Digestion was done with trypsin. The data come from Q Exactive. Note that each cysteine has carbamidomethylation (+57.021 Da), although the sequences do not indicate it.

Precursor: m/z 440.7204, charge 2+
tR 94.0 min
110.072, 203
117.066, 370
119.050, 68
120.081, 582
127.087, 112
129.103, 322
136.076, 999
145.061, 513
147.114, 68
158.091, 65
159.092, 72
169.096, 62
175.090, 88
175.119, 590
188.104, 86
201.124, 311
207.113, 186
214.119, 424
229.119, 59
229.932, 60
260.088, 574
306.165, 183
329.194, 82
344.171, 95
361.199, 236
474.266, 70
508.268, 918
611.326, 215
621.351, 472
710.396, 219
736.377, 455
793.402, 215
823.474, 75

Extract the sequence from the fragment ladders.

Precursor at m/z 440.7204 and 2+, hence neutral mass 879.426 Da.

y series, read from the C-terminus, starting from water plus a proton (19.018):
y1 175.119: +156.101 = R
y2 361.199: +186.080 = W
y3 508.268: +147.069 = F
y4 621.351: +113.083 = L/I
y5 736.377: +115.026 = D
y6 793.402: +57.025 = G
Intact peptide (MH+) less the final y ion: 87.03 = S

Stepping through the b ions from the N-terminus, beginning from a proton (1.007):
b2 145.061: +144.054 = a gap consistent with G + S
b3 260.088: +115.027 = D

The matched peptide reads SGDIFWR and has a calculated mass of 879.424 Da. The ladders do not distinguish L from I.

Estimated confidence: 0.99
Explained peaks:
- y1, 175.119
- y2, 361.199
- y3, 508.268
- y4, 621.351
- y5, 736.377
- y6, 793.402
- b2, 145.061
- b3, 260.088
- y1-NH3, 158.091
- y2-NH3, 344.171
- a2, 117.066
- int DI-CO, 201.124
- int DI, 229.119
- imm. F, 120.081
- imm. W, 159.092